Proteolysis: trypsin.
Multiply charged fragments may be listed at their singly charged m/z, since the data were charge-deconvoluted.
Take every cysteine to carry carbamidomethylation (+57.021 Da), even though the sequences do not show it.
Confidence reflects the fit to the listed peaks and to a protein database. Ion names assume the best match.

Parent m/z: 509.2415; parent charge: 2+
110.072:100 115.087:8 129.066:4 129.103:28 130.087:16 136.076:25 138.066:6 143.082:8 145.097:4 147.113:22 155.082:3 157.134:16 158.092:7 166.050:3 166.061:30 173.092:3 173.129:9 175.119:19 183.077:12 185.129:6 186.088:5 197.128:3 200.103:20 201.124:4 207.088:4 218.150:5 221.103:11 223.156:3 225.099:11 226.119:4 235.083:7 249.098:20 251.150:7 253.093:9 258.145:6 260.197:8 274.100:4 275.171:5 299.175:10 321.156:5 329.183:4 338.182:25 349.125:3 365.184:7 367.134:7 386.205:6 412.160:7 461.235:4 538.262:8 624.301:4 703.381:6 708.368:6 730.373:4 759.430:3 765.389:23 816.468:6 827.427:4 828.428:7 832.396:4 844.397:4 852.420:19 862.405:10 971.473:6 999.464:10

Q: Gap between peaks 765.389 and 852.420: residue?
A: The difference is 87.031, which corresponds to serine (S), residue mass 87.032.

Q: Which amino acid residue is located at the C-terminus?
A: R = arginine.

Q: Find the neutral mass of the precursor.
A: 1016.468 Da, i.e. (m/z − 1.00728) × 2.

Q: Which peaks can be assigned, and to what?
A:
mz,ion
110.07,imm(H)
136.08,imm(Y)
138.07,a1
157.13,internal-IA-CO
158.09,y1-NH3
166.06,b1
175.12,y1
185.13,internal-IA
225.10,a2
235.08,b2-H2O
253.09,b2
321.16,y2-NH3
338.18,y2
349.13,b4-H2O
367.13,b4
538.26,y4
708.37,y6
765.39,y7
852.42,y8

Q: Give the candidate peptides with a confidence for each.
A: [Formyl]-HSGGIAEYR
Confidence: 0.90
Other contenders: none in contention

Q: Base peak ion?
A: Ion imm(H) is the peak at m/z 110.072: the immonium ion of histidine.

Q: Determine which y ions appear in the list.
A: y1, y2, y4, y6, y7 and y8.

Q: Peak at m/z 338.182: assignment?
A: The signal at m/z 338.182 is annotated y2: the last 2 residues (YR), charge 1+.